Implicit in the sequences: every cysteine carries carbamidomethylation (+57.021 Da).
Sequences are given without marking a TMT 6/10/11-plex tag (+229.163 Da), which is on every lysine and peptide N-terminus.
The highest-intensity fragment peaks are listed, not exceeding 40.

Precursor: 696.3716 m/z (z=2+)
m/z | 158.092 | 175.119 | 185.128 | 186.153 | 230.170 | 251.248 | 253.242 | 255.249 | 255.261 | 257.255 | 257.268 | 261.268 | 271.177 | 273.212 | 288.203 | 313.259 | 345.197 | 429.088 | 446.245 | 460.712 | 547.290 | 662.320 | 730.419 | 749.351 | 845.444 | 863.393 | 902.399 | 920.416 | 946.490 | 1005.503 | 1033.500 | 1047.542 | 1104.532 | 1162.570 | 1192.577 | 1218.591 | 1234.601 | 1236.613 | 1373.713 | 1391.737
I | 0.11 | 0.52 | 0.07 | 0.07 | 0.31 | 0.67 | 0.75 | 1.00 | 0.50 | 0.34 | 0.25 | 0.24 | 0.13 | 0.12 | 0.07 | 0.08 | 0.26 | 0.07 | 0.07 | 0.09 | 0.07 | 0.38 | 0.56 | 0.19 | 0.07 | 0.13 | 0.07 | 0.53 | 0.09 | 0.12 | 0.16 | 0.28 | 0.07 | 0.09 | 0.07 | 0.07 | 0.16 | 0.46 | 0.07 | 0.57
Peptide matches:
1. DTTDSNGLALR - confident, 99%
Formula: C54[13C]4H99N16[15N]O22
Mass error: +2.3 ppm
Explained intensity: 48%
Precursor neutral mass: 1390.729 Da
Order not shown by the fragments: none
Fragment assignments: 175.119 = y1, 288.203 = y2, 730.419 = y7, 845.444 = y8, 946.490 = y9, 1047.542 = y10, 345.197 = b1, 446.245 = b2, 547.290 = b3, 662.320 = b4, 749.351 = b5, 863.393 = b6, 920.416 = b7, 1033.500 = b8, 1104.532 = b9, 158.092 = y1-17, 271.177 = y2-17, 902.399 = b7-18, 1005.503 = a8, 1391.737 = precursor, 230.170 = cleaved tag

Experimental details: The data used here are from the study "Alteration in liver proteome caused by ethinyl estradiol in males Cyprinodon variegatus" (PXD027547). The biological source of the sample is Cyprinodon variegatus. Sample conditions: run type: fraction series; material: liver; sex: male; TMT mix: 5 ethinyl estradiol 100 ng/L pools and 5 solvent control (DMSO) pools; time: 7 days exposure. The enzyme used for digestion was trypsin. Measured on LTQ Orbitrap Elite.